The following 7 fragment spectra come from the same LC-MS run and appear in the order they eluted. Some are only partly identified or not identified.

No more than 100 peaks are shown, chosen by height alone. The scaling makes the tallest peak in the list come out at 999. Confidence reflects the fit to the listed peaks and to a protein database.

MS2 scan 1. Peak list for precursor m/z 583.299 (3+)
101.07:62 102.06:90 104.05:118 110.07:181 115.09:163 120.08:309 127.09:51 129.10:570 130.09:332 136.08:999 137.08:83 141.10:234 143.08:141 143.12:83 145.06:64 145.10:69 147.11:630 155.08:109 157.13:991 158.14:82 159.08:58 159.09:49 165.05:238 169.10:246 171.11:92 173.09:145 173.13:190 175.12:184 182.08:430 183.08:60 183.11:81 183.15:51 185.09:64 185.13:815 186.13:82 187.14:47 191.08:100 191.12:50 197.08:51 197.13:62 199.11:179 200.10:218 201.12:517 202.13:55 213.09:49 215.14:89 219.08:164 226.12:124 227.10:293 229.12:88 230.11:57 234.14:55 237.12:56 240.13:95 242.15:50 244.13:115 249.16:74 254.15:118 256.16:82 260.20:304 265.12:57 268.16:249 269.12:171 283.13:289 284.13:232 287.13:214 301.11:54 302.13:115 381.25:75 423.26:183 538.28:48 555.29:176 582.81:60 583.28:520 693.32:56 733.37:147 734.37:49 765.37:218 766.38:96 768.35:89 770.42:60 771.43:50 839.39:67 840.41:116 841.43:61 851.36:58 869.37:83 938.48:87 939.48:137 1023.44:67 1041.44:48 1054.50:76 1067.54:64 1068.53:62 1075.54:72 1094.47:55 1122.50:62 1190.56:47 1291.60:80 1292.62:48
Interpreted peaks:
* 102.06 = immonium E
* 110.07 = immonium H
* 129.10 = y1-H2O
* 130.09 = y1-NH3
* 136.08 = immonium Y
* 137.08 = immonium Y+i
* 147.11 = y1
* 157.13 = a2
* 158.14 = a2+i
* 185.13 = b2
* 186.13 = b2+i
* 226.12 = internal-AAT-H2O
* 244.13 = internal-AAT
* 256.16 = b3
* 260.20 = y2
* 284.13 = internal-EAT-H2O
* 302.13 = internal-EAT
* 423.26 = y3
* 538.28 = y9²⁺
* 938.48 = y8
* 939.48 = y8+i
* 1075.54 = y9
* 1190.56 = y10
* 1291.60 = y11
* 1292.62 = y11+i
Top hit: LAATVTDHDEATVYLK as its M+1 isotope, 0.99
Mods: none
Intensity explained: 41%
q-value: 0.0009
Precursor neutral mass: 1746.875 Da (M+1 peak)

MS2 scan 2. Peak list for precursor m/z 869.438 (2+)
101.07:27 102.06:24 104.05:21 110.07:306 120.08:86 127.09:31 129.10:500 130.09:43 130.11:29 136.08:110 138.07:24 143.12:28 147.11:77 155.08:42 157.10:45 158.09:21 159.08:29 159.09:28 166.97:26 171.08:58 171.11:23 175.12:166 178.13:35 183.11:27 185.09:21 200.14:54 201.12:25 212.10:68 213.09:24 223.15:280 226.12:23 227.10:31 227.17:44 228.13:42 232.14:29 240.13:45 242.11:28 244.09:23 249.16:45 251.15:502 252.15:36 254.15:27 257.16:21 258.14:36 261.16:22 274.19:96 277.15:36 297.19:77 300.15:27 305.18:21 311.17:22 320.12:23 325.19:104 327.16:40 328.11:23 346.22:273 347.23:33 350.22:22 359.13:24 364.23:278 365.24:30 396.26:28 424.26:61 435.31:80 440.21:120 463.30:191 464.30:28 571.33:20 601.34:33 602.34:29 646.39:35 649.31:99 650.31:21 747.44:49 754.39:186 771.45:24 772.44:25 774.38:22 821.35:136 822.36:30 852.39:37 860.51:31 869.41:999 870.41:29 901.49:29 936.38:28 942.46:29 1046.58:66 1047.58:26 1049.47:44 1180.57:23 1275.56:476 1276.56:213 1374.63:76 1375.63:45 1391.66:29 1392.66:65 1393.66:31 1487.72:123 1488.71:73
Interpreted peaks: none
Top hit: unassigned
Precursor neutral mass: 1736.861 Da

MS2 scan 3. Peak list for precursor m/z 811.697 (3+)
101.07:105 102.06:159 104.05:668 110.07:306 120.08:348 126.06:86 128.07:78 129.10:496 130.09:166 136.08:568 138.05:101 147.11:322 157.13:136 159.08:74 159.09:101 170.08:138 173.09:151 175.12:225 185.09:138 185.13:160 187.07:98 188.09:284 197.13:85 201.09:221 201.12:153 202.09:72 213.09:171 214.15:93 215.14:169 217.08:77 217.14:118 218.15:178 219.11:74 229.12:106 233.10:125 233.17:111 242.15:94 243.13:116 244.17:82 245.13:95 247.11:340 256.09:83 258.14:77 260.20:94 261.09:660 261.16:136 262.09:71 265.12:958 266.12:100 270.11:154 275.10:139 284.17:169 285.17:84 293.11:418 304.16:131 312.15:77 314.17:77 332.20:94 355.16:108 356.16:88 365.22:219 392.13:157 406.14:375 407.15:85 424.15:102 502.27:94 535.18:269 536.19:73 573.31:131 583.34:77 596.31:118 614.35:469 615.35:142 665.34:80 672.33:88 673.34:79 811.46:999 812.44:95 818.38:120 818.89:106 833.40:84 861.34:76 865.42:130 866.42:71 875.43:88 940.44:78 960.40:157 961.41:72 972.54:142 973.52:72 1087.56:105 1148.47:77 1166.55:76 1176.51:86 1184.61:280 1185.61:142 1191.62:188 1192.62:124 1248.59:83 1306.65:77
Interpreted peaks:
* 102.06 = a1
* 104.05 = immonium M
* 110.07 = immonium H
* 120.08 = immonium F
* 129.10 = y1-H2O
* 130.09 = y1-NH3
* 136.08 = immonium Y
* 147.11 = y1
* 157.13 = internal-LA-CO
* 173.09 = internal-AE-CO
* 185.09 = internal-DP-CO
* 185.13 = internal-LA
* 201.09 = internal-AE
* 201.12 = y2-NH3
* 213.09 = internal-DP
* 217.14 = internal-ML-CO
* 218.15 = y2
* 219.11 = internal-FA
* 233.10 = internal-ME-CO
* 245.13 = internal-ML
* 261.09 = internal-ME
* 262.09 = internal-ME+i
* 265.12 = a2
* 266.12 = a2+i
* 275.10 = b2-H2O
* 293.11 = b2
* 314.17 = internal-LAE
* 365.22 = y3
* 392.13 = internal-MEM
* 406.14 = b3-H2O
* 407.15 = b3-H2O+i
* 424.15 = b3
* 502.27 = y4
* 535.18 = b4-H2O
* 536.19 = b4-H2O+i
* 573.31 = y5
* 596.31 = y10²⁺
* 818.38 = y14²⁺
* 818.89 = y14²⁺+i
* 865.42 = y7
* 866.42 = y7+i
* 940.44 = y16²⁺
* 1191.62 = y10
* 1192.62 = y10+i
* 1306.65 = y11
Top hit: EYMEMLAEEDPTKYEAHFAK as its M+1 isotope, 0.99
Mods: none
Intensity explained: 56%
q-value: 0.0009
Precursor neutral mass: 2432.069 Da (M+1 peak)

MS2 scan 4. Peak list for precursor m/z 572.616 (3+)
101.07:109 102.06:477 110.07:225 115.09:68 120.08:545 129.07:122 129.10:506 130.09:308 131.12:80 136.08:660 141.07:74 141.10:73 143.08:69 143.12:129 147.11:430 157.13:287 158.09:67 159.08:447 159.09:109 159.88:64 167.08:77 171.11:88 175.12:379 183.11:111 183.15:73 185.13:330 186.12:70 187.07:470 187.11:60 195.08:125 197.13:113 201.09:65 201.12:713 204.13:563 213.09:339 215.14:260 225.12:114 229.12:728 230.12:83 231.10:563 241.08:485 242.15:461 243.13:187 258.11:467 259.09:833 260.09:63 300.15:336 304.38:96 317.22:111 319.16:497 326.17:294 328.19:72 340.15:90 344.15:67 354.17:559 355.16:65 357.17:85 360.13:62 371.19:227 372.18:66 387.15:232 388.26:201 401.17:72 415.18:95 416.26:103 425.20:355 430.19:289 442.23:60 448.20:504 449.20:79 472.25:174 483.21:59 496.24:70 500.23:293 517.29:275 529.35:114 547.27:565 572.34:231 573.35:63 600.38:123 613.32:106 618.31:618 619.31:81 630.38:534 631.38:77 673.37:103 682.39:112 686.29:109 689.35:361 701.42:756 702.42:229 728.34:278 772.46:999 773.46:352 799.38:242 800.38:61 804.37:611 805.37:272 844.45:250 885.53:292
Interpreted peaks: none
Top hit: unknown
Precursor neutral mass: 1714.826 Da

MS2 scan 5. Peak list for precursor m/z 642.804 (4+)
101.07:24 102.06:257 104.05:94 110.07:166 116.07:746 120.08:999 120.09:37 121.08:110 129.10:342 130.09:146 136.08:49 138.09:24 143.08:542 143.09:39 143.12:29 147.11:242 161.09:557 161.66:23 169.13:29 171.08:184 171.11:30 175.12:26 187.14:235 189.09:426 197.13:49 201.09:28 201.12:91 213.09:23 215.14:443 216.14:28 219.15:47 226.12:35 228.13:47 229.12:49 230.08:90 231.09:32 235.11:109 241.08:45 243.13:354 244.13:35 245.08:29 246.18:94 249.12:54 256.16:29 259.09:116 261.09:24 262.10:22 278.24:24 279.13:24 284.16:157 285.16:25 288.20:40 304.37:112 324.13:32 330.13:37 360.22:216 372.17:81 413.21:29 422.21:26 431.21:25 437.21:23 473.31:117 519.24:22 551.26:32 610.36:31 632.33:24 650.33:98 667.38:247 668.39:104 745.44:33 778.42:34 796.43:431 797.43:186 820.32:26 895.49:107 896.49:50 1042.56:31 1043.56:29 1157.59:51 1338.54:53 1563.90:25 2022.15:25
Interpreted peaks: none
Top hit: not identified
Precursor neutral mass: 2567.187 Da

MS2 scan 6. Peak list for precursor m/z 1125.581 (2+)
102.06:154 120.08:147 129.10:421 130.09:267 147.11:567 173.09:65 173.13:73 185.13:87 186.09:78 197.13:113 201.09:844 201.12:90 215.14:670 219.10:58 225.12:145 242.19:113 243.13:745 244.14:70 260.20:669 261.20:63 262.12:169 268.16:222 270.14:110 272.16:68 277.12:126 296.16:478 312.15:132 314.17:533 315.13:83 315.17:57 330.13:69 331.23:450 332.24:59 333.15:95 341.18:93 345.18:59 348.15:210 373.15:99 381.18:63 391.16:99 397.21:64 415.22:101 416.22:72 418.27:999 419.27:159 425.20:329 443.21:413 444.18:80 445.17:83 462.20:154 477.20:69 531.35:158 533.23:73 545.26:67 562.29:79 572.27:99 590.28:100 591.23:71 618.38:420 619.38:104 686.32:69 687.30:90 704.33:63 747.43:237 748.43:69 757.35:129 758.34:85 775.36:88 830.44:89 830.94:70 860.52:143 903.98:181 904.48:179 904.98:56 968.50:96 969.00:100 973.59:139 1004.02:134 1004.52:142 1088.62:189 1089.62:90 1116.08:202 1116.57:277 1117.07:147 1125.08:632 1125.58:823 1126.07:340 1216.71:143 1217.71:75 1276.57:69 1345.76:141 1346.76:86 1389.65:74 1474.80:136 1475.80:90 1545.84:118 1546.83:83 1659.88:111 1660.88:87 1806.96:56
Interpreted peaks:
* 102.06 = a1
* 120.08 = immonium F
* 129.10 = y1-H2O
* 130.09 = y1-NH3
* 147.11 = y1
* 173.09 = internal-AE-CO
* 185.13 = internal-LA
* 186.09 = internal-NA
* 201.09 = internal-AE
* 215.14 = a2
* 225.12 = b2-H2O
* 242.19 = y2-H2O
* 243.13 = b2
* 244.14 = b2+i
* 260.20 = y2
* 261.20 = y2+i
* 262.12 = internal-FN
* 272.16 = internal-ISA
* 277.12 = internal-EF
* 296.16 = b3-H2O
* 314.17 = b3
* 315.13 = internal-NAE
* 315.17 = b3+i
* 330.13 = internal-AEE
* 331.23 = y3
* 332.24 = y3+i
* 333.15 = internal-FNA
* 348.15 = internal-AEF
* 373.15 = internal-EFN-H2O
* 391.16 = internal-EFN
* 415.22 = a4
* 418.27 = y4
* 419.27 = y4+i
* 425.20 = b4-H2O
* 443.21 = b4
* 462.20 = internal-AEFN
* 531.35 = y5
* 562.29 = a5
* 572.27 = b5-H2O
* 590.28 = b5
* 618.38 = y6
* 619.38 = y6+i
* 686.32 = b6-H2O
* 687.30 = b6-NH3
* 704.33 = b6
* 747.43 = y7
* 748.43 = y7+i
* 757.35 = b7-H2O
* 758.34 = b7-NH3
* 775.36 = b7
* 830.44 = y15²⁺
* 830.94 = y15²⁺+i
* 903.98 = y16²⁺
* 904.48 = y16²⁺+i
* 904.98 = y16²⁺+2i
* 968.50 = y17²⁺
* 969.00 = y17²⁺+i
* 973.59 = y9
* 1004.02 = y18²⁺
* 1004.52 = y18²⁺+i
* 1088.62 = y10
* 1089.62 = y10+i
* 1116.08 = p-H2O²⁺
* 1116.57 = p-H2O²⁺+i
* 1125.08 = p²⁺
* 1125.58 = p²⁺+i
* 1216.71 = y11
* 1217.71 = y11+i
* 1276.57 = b11
* 1345.76 = y12
* 1346.76 = y12+i
* 1389.65 = b12
* 1474.80 = y13
* 1475.80 = y13+i
* 1545.84 = y14
* 1546.83 = y14+i
* 1659.88 = y15
* 1660.88 = y15+i
* 1806.96 = y16
Top hit: ELAEFNAEEKDLLESISALK as its M+1 isotope, 0.99
Mods: none
Intensity explained: 88%
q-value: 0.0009
Precursor neutral mass: 2249.147 Da (M+1 peak)

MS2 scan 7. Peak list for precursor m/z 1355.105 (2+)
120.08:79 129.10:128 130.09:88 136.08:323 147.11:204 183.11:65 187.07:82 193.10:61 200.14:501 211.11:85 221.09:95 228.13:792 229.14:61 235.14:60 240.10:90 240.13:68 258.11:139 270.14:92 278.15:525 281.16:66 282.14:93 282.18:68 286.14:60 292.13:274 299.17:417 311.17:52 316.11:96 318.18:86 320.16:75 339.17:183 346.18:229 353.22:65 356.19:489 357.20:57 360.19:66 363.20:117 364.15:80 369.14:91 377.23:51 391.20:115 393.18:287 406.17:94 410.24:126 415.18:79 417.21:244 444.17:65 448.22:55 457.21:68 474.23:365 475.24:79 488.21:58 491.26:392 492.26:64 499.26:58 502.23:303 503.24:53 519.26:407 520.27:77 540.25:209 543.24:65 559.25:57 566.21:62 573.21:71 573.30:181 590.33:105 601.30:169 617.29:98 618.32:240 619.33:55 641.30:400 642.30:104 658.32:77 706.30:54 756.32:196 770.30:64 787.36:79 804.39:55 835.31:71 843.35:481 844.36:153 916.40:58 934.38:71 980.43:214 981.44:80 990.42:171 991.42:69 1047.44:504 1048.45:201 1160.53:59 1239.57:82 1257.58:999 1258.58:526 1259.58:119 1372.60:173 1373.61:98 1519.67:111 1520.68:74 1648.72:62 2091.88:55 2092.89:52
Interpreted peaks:
* 120.08 = immonium F
* 129.10 = y1-H2O
* 130.09 = y1-NH3
* 136.08 = immonium Y
* 147.11 = y1
* 187.07 = internal-GE
* 193.10 = internal-GY-CO
* 200.14 = a2
* 211.11 = b2-NH3
* 221.09 = internal-GY
* 228.13 = b2
* 229.14 = b2+i
* 240.10 = internal-EQ-H2O
* 258.11 = internal-EQ
* 278.15 = y2
* 281.16 = b3-H2O
* 282.14 = b3-NH3
* 286.14 = internal-VGE
* 292.13 = internal-AGY
* 299.17 = b3
* 316.11 = internal-GEE
* 318.18 = internal-LGF
* 320.16 = internal-GYV
* 339.17 = b4-NH3
* 356.19 = b4
* 357.20 = b4+i
* 364.15 = internal-DTF
* 391.20 = internal-AGYV
* 393.18 = y3
* 415.18 = internal-VGEE
* 444.17 = internal-GEEQ
* 491.26 = a5
* 492.26 = a5+i
* 502.23 = b5-NH3
* 519.26 = b5
* 540.25 = y4
* 590.33 = a6
* 601.30 = b6-NH3
* 617.29 = internal-PLGFSD
* 618.32 = b6
* 619.33 = b6+i
* 641.30 = y5
* 642.30 = y5+i
* 658.32 = b7-NH3
* 756.32 = y6
* 787.36 = b8-NH3
* 804.39 = b8
* 843.35 = y7
* 844.36 = y7+i
* 916.40 = b9-NH3
* 990.42 = y8
* 991.42 = y8+i
* 1047.44 = y9
* 1048.45 = y9+i
* 1160.53 = y10
* 1239.57 = y11-H2O
* 1257.58 = y11
* 1258.58 = y11+i
* 1259.58 = y11+2i
* 1372.60 = y12
* 1373.61 = y12+i
* 1519.67 = y13
* 1520.68 = y13+i
* 1648.72 = y14
* 2091.88 = y18
* 2092.89 = y18+i
Top hit: NLAGYVGEEQEFDPLGFSDTFDMK, 0.99
Mods: none
Intensity explained: 80%
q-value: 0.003
Precursor neutral mass: 2708.195 Da

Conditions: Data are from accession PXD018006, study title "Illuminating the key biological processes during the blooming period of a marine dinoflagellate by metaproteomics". Sample source (organism): Prorocentrum donghaiense. Recorded for this sample: material: cells (field phytoplankton); setting: coastal sea, dinoflagellate bloom area; extract: tryptic peptides, high-pH reversed-phase fraction. Proteins were digested with trypsin. Fragmentation by HCD; spectra measured on Q Exactive HF.